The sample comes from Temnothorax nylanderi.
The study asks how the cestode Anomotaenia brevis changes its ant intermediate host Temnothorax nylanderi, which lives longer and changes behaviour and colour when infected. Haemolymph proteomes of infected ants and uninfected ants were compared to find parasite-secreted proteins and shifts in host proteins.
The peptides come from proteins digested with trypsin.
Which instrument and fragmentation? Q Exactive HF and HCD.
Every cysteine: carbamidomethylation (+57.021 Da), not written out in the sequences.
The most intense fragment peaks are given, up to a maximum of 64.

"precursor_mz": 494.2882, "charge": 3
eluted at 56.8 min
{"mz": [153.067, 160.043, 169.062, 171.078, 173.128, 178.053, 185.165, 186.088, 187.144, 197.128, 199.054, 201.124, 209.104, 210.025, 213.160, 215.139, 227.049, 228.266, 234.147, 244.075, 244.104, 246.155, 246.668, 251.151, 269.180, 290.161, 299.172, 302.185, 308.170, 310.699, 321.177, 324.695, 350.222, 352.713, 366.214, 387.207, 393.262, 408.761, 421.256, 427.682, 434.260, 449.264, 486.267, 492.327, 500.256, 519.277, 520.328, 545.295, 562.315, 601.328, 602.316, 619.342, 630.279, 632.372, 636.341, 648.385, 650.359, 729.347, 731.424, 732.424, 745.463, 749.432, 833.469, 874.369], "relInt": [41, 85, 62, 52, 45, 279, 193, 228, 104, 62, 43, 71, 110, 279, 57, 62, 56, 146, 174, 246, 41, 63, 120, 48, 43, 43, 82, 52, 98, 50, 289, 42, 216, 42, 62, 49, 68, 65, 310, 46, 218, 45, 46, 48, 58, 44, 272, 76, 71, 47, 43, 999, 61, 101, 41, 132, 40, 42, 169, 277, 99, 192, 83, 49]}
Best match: VLHAVQTIGQLSSK [99%]
Modifications: none
Molecular formula: C65H113N19O20
Matched intensity: 66%
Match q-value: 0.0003
Source protein: Lipid storage droplets surface-binding protein 2-like isoform X1 (LOC112454725, A0A6J1PQP6)
Fragment annotation:
mz,ion
173.128,int(LS-28)
185.165,a2
186.088,int(GQ)
187.144,int(TI-28)
197.128,int(TI-18)
201.124,int(LS)
209.104,int(HA)
213.160,b2
215.139,int(TI)
234.147,y2
251.151,int(LH)
299.172,int(AVQ)
308.170,int(HAV)
321.177,y3
324.695,b6(2+)
350.222,b3
366.214,b7-18(2+)
393.262,a4
421.256,b4
434.260,y4
492.327,a5
520.328,b5
545.295,y5-17
562.315,y5
601.328,y6-18
602.316,y6-17
619.342,y6
648.385,b6
731.424,b7-18
732.424,y7
749.432,b7
833.469,y8